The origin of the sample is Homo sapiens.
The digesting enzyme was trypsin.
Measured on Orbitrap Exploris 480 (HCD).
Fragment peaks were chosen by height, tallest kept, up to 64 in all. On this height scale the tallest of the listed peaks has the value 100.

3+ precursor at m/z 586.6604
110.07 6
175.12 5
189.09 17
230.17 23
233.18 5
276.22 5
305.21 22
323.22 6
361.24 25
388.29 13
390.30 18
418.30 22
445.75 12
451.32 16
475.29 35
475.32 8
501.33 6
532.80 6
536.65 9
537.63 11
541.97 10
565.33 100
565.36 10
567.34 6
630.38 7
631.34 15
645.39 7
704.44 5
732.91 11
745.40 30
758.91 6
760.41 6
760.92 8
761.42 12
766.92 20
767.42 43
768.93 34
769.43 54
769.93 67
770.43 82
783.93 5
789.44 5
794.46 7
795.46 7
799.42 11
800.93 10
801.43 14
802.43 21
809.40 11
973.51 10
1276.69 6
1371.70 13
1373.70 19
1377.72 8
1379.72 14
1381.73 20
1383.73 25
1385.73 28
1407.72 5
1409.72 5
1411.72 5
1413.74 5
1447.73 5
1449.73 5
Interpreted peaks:
  305.21 cleaved tag
  361.24 y3++
  390.30 a1
  418.30 b1
  451.32 y1
  475.29 y5++
  501.33 b2-CH4SO
  532.80 y6++
  565.33 b2
  565.36 y2
  630.38 b3-CH4SO
  704.44 y3-NH3
  745.40 b4-CH4SO
  809.40 b4
  973.51 b6-CH4SO
  1276.69 y8-CH4SO
Call: [+304.2071]-LM[+15.9949]EDLDRNK[+304.2071] 99%
PTMs: a TMTpro tag on the N-terminus, oxidation on M2 and a TMTpro tag on K9
Theoretical neutral mass: 1756.9639 Da
Precursor mass error: -2.6 ppm
Explained intensity: 31%
Protein match: Protein S100-A6 (S100A6, P06703)
Location: 56-64
Taxon: Homo sapiens
Precursor neutral mass: 1756.959 Da
Residues the ladder does not order: L5-D6